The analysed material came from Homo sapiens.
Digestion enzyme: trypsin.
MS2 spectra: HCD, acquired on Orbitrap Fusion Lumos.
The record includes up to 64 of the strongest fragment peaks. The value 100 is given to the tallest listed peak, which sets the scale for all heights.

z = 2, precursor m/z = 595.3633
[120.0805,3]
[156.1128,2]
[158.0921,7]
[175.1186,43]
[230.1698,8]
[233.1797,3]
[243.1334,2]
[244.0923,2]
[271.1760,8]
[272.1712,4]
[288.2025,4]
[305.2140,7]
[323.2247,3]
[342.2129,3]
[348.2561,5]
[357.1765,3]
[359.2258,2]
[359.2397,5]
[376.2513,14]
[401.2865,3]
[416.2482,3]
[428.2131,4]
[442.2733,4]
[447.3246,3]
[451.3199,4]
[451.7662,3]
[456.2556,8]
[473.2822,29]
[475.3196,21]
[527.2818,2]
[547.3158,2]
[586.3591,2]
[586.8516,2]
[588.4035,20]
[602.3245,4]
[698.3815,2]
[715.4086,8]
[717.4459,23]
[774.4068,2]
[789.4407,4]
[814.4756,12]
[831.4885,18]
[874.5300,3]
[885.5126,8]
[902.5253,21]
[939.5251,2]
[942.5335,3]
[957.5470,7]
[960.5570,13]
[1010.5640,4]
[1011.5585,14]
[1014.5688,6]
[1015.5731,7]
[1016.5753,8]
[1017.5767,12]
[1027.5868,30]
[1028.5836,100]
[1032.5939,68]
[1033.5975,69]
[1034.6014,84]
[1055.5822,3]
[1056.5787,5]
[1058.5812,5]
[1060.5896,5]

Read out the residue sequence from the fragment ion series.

With m/z 595.3633 and charge 2+, the precursor has a neutral mass of 1188.712 Da.

y series (read from the C-terminus; start 19.018, water plus a proton):
y1 175.1186: +156.1008 = R
y2 288.2025: +113.0839 = L/I
y3 359.2397: +71.0372 = A
y4 473.2822: +114.0425 = N
y5 602.3245: +129.0423 = E
y6 715.4086: +113.0841 = L/I
y7 814.4756: +99.0670 = V
End of the y ladder to MH+: 375.24 = A with the terminal +304.21

Starting from a proton (1.007), the b series reads from the N-terminus:
b1 376.2513: +375.2440 = A with the terminal +304.21
b2 475.3196: +99.0683 = V
b3 588.4035: +113.0839 = L/I
b4 717.4459: +129.0424 = E
b5 831.4885: +114.0426 = N
b6 902.5253: +71.0368 = A
Gap between the last b ion and the whole peptide (MH+, less water): 269.18 = a gap that may be L/I + R (this step gives no order)

Peptide: [+304.2071]-AVLENALR | calculated mass: 1188.715 Da. Caveat: nothing in these steps tells L from I.

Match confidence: almost certain, 99%
Labelled peaks: 158.09 (y1-NH3), 175.12 (y1), 271.18 (y2-NH3), 288.20 (y2), 305.21 (cleaved tag), 342.21 (y3-NH3), 348.26 (a1), 357.18 (int. LEN), 359.24 (y3), 376.25 (b1), 428.21 (int. LENA), 447.32 (a2), 456.26 (y4-NH3), 473.28 (y4), 475.32 (b2), 586.36 (prec-H2O++), 586.85 (prec-NH3++), 588.40 (b3), 602.32 (y5), 698.38 (y6-NH3), 715.41 (y6), 717.45 (b4), 814.48 (y7), 831.49 (b5), 874.53 (a6), 902.53 (b6)